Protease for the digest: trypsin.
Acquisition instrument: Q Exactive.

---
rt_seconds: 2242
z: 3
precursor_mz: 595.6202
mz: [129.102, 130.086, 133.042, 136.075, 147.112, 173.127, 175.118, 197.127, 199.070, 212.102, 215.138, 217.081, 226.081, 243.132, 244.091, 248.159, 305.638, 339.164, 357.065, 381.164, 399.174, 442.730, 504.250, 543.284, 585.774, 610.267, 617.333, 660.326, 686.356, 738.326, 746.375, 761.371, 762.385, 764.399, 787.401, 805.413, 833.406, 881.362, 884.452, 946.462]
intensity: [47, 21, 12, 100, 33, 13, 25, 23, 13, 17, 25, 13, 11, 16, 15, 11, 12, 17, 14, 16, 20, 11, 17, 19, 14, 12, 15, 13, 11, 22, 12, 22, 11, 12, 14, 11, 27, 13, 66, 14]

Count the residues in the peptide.
It contains 15 residues.

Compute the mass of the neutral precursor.
The expression (m/z − 1.00728) × 3 evaluates to 1783.839 Da.

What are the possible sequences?
#1 HFNPNQYPTSSHLSR [firm]

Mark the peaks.
175.118,y1
686.356,y6
787.401,y7
884.452,y8
442.730,y8²⁺
399.174,b3
610.267,b5
305.638,b5²⁺
738.326,b6
381.164,b3-H2O
136.075,Imm-Y